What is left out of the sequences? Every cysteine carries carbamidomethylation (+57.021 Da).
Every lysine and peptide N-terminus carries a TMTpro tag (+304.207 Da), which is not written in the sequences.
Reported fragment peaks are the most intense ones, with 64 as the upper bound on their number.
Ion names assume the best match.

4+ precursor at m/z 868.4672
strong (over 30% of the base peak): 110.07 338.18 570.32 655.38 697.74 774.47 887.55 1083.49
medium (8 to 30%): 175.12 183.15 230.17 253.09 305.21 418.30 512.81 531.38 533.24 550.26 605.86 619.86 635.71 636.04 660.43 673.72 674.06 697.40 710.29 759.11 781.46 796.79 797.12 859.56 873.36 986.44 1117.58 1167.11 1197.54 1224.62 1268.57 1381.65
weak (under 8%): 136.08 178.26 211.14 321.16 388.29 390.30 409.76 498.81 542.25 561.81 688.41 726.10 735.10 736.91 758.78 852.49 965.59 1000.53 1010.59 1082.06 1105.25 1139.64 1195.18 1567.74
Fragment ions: 175.12 y1 +R | 338.18 y2 +Y | 550.26 y4 +PD | 710.29 y5 +C | 873.36 y6 +Y | 986.44 y7 +L | 1083.49 y8 +P | 542.25 y8^2 | 1197.54 y9 +N | 1268.57 y10 +A | 1381.65 y11 +L | 418.30 b1 +I | 531.38 b2 +I | 660.43 b3 +E | 774.47 b4 +N | 887.55 b5 +L | 512.81 b6^2 +H | 1139.64 b7 +D | 570.32 b7^2 | 619.86 b8^2 +V | 655.38 b9^2 +A | 736.91 b10^2 +Y | 635.71 b11^3 +K | 673.72 b12^3 +N | 697.40 b13^3 +A | 735.10 b14^3 +L | 758.78 b15^3 +A | 796.79 b16^3 +N | 321.16 y2-NH3 | 533.24 y4-NH3 | 561.81 b7-NH3^2 | 390.30 a1 | 859.56 a5 | 183.15 int. PL-CO | 211.14 int. PL | 253.09 int. HD | 781.46 int. AYKN | 110.07 imm H | 136.08 imm Y | 305.21 whole tag | 636.04 b11^3 M+1 | 674.06 b12^3 M+1 | 697.74 b13^3 M+1 | 759.11 b15^3 M+1 | 797.12 b16^3 M+1
Matches:
1) IIENLHDVAYKNALANPLYCPDYR - 99%
Mods: only the fixed ones; Chemical formula: C145[13C]14H246N36[15N]4O44S; Theoretical neutral mass: 3469.8313 Da; Intensity explained: 87%; Observed mass: 3469.840 Da

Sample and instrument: The sample material stems from Mus musculus. Cleavage enzyme: trypsin. Mass spectrometer: Orbitrap Fusion Lumos. Fragmentation method: HCD.